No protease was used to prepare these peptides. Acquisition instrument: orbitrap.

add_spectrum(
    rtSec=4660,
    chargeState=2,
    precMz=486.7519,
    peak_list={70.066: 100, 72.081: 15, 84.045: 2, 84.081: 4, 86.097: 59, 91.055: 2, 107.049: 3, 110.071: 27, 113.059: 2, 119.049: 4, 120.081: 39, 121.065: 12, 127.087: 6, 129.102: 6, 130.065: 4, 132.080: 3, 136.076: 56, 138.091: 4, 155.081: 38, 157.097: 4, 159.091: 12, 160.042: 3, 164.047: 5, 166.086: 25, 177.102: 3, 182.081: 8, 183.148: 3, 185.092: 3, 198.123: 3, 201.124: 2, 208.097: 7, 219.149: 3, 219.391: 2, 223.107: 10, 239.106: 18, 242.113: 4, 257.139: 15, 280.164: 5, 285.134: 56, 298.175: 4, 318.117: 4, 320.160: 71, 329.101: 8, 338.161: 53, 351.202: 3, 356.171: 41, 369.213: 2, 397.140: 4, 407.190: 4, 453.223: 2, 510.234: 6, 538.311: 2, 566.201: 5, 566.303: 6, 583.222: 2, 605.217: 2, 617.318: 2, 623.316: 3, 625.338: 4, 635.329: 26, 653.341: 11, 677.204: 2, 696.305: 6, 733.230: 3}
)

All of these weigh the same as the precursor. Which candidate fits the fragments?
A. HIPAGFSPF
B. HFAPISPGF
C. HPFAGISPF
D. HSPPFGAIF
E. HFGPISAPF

Option B.

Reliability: 0.99
Annotated peaks: 166.086 = y1 | 223.107 = y2 | 320.160 = y3 | 407.190 = y4 | 285.134 = b2 | 356.171 = b3 | 453.223 = b4 | 566.303 = b5 | 653.341 = b6 | 338.161 = b3-H2O | 635.329 = b6-H2O | 257.139 = a2 | 538.311 = a5 | 127.087 = int(PG-CO) | 155.081 = int(PG) | 157.097 = int(SP-CO) | 185.092 = int(SP) | 201.124 = int(IS) | 242.113 = int(SPG) | 280.164 = int(PIS-H2O) | 298.175 = int(PIS) | 369.213 = int(APIS) | 70.066 = immonium P | 86.097 = immonium L/I | 110.071 = immonium H | 120.081 = immonium F